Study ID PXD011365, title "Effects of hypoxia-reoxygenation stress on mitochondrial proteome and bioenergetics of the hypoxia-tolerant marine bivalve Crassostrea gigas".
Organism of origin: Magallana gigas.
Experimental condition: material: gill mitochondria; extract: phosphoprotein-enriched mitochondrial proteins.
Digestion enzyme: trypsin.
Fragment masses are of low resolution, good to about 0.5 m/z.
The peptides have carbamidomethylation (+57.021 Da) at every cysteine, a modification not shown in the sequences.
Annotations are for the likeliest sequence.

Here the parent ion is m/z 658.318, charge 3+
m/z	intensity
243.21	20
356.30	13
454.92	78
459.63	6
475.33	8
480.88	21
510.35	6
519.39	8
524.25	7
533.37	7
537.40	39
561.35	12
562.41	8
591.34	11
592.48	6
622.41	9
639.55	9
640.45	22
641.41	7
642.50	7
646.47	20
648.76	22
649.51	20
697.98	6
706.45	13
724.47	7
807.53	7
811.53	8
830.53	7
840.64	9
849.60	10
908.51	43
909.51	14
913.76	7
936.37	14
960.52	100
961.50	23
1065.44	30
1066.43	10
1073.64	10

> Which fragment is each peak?
561.35 -> y5; 724.47 -> y6; 811.53 -> y7; 908.51 -> y8; 454.92 -> y8++; 519.39 -> y9++; 849.60 -> y15++; 591.34 -> b5; 807.53 -> b7; 936.37 -> b8; 1065.44 -> b9; 533.37 -> b9++; 510.35 -> y9-H2O++; 459.63 -> b8-H2O++; 524.25 -> b9-H2O++; 697.98 -> b12-H2O++; 706.45 -> y6-H2O or b6; 840.64 -> b15++ or y15-H2O++; 909.51 -> y8 iso1; 1066.43 -> b9 iso1

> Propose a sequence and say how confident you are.
FQLMADTEEPSYPIGFK, 99%